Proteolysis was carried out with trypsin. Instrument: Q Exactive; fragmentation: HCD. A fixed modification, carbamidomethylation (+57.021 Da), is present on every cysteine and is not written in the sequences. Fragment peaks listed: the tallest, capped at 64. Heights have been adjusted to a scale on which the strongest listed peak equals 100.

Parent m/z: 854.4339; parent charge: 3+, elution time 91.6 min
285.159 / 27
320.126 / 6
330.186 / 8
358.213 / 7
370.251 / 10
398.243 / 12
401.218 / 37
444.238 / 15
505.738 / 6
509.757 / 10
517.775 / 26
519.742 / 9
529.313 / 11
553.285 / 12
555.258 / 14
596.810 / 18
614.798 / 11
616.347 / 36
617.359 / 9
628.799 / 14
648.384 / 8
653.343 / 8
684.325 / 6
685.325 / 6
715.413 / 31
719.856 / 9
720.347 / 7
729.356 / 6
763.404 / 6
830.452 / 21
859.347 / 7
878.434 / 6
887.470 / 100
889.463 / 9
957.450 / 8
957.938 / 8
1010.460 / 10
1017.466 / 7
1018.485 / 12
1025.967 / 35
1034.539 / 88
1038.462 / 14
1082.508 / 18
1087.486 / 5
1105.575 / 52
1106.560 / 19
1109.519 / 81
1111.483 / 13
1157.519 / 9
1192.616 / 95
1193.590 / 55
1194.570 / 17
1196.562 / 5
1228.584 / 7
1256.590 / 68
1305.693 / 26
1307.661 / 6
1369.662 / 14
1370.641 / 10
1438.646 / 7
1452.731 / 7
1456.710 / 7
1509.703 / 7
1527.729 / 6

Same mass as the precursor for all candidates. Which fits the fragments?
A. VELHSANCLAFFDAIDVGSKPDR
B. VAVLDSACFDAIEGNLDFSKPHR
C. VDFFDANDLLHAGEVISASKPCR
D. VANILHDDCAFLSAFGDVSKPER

Option D.

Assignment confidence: confident, 99%
Fragment matches: 285.159 -> b3, 320.126 -> internal FGD, 358.213 -> y6++, 370.251 -> a4, 398.243 -> b4, 401.218 -> y3, 444.238 -> y8++, 517.775 -> y9++, 519.742 -> b9++, 529.313 -> y4, 553.285 -> y10++, 555.258 -> b10++, 596.810 -> y11++, 616.347 -> y5, 628.799 -> b11++, 648.384 -> b6, 653.343 -> y12++, 685.325 -> b12++, 715.413 -> y6, 719.856 -> b13-H2O++, 720.347 -> b13-NH3++, 763.404 -> b7, 830.452 -> y7, 878.434 -> b8, 887.470 -> y8, 957.450 -> y17++, 1017.466 -> y18-NH3++, 1025.967 -> y18++, 1034.539 -> y9, 1038.462 -> b9, 1082.508 -> y19++, 1105.575 -> y10, 1109.519 -> b10, 1192.616 -> y11, 1228.584 -> a11, 1256.590 -> b11, 1305.693 -> y12, 1369.662 -> b12, 1452.731 -> y13, 1456.710 -> b13, 1509.703 -> b14-H2O, 1527.729 -> b14